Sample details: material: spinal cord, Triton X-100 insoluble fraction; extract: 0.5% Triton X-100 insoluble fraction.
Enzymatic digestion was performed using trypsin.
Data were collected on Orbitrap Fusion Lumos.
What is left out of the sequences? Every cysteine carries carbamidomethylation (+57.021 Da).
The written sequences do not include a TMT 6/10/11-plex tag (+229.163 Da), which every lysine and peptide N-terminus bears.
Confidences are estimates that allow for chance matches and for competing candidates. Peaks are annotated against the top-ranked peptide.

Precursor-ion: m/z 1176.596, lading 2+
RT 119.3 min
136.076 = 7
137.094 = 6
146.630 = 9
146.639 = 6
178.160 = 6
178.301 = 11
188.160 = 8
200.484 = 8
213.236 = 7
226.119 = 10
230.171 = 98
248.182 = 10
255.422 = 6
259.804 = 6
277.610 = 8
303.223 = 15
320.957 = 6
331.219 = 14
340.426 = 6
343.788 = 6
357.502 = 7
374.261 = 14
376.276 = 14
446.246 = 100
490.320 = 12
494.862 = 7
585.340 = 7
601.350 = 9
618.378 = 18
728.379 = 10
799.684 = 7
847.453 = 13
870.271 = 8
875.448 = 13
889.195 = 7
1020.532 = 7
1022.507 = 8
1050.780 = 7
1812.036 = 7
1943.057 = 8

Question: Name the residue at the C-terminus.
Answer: Lysine, symbol K.

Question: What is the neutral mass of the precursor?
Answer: Computed: 2351.177 Da. Method: (m/z − 1.00728) × 2.

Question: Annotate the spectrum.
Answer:
ion	m/z
y1 +K	376.276
y2 +N	490.320
y3 +Q	618.378
y6 +WTD	1020.532
b1 +T	331.219
b2 +D	446.246
b5 +PQG	728.379
b6 +F	875.448
b7 +F	1022.507
y3-NH3	601.350
a1	303.223
a6	847.453
PQ internal	226.119
imm. Y	136.076
tag ion	230.171

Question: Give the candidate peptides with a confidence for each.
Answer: TDPQGFFFYWTDQNK [near certain]

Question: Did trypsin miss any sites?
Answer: No missed cleavages.

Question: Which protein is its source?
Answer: 1-phosphatidylinositol 4,5-bisphosphate phosphodiesterase beta-1 (Plcb1, Q9Z1B3), residues 45 to 59.

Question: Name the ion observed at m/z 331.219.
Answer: What appears at m/z 331.219 is b1, namely the first residue (T), charge 1+.

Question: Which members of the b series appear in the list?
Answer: b1, b2, b5, b6 and b7.